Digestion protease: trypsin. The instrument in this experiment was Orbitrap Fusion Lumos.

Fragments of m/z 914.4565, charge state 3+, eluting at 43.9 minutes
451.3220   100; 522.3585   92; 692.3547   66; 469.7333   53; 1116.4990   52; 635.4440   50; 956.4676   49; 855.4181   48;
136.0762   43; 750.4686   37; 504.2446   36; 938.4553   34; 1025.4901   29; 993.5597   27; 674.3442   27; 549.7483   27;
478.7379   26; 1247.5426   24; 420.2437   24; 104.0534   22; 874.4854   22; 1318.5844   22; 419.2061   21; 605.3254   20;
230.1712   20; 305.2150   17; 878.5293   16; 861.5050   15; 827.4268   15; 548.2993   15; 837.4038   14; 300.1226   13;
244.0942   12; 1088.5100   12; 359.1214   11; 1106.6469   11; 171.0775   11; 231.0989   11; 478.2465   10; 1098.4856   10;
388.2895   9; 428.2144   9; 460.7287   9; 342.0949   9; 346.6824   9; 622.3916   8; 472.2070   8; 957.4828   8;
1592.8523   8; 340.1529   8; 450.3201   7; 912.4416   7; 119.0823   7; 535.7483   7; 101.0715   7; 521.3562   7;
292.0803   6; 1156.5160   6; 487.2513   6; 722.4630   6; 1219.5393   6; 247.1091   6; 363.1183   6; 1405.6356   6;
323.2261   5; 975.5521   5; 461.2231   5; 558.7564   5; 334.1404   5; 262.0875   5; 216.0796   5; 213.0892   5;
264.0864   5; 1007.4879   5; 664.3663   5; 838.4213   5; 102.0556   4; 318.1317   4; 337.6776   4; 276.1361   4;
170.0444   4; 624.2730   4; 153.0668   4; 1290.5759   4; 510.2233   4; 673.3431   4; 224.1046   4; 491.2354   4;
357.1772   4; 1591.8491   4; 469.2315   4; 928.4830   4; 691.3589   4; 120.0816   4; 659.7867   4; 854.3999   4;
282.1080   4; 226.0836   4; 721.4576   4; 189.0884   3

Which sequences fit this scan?
1. [TMTpro]-DQGSYTC[Carbamidomethyl]MASTELDQDLAK[TMTpro], 0.90

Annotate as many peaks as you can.
y1 451.3220, y2 522.3585, b4 692.3547, b7 1116.4990, y3 635.4440, b6 956.4676, b5 855.4181, Y immonium 136.0762, y4 750.4686, b6-18 938.4553, y15^2 1025.4901, y6 993.5597, b4-18 674.3442, b8 1247.5426, b1 420.2437, M immonium 104.0534, b9 1318.5844, b3 605.3254, whole tag 305.2150, y5 878.5293, y5-17 861.5050, a5 827.4268, b2 548.2993, b5-18 837.4038, int STE-18 300.1226, int DQ 244.0942, y17-18^2 1088.5100, int DQD 359.1214, y7 1106.6469, int ST-18 171.0775, int TE 231.0989, b7-18 1098.4856, int QDLA 428.2144, int LDQD 472.2070, Q immonium 101.0715, int C[Carbamidomethyl]M 292.0803, a8 1219.5393, int C[Carbamidomethyl]MA 363.1183, y6-18 975.5521, int TC[Carbamidomethyl] 262.0875, int TE-18 213.0892, int C[Carbamidomethyl]M-28 264.0864, E immonium 102.0556, int STE 318.1317, a9 1290.5759, int LDQ 357.1772, int ST 189.0884

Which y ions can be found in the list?
y1, y2, y3, y4, y5, y6, y7 and y15.

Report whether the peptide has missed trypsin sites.
Count: 0.

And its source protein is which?
Neurofascin (Nfasc, Q810U3), residues 586 to 604.